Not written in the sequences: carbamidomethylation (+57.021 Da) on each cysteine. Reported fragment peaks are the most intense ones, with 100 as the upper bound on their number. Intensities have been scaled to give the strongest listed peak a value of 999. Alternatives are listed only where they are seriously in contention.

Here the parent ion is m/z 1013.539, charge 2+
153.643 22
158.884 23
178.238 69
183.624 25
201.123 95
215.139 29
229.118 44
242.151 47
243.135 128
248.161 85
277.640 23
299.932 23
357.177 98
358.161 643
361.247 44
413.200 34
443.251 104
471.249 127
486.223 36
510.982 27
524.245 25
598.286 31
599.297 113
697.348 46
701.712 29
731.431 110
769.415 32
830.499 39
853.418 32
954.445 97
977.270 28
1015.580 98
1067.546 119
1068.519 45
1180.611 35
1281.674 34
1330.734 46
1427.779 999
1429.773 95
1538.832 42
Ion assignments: 248.161 y2 +TK, 361.247 y3 +I, 731.431 y7, 830.499 y8 +V, 1015.580 y10 +GQ, 1330.734 y13 +SDL, 1427.779 y14 +P, 243.135 b2 +LE, 358.161 b3 +N[Deamidated], 471.249 b4 +L, 599.297 b5 +Q, 1068.519 b10, 769.415 y15-18(2+), 215.139 a2, 443.251 a4, 201.123 internal-N[Deamidated]L-28, 229.118 internal-N[Deamidated]L, 242.151 internal-LQ, 357.177 internal-N[Deamidated]LQ, 413.200 internal-PSDL, 486.223 internal-EN[Deamidated]LQ, 598.286 internal-PSDLGQ
What it could be:
* LEN[Deamidated]LQPSDLGQVGEAIITK: 98%
Elemental formula: C88H148N22O32
Theoretical neutral mass: 2025.0630 Da
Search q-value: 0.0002
Neutral mass: 2025.063 Da
Order not shown by the fragments: L1-E2, S7-L9, G13-I16, T18-K19

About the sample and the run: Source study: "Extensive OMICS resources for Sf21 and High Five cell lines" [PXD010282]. Organisms in this study: Spodoptera frugiperda and Trichoplusia ni. The sample: strain: High Five; material: cells; extract: tryptic peptides, high pH reversed-phase prefractionated; method: MaxQuant Andromeda peak list, HCD FTMS. Peptides were generated by digestion with trypsin. Where isotope peaks gave a fragment's charge, it was converted to its singly charged m/z.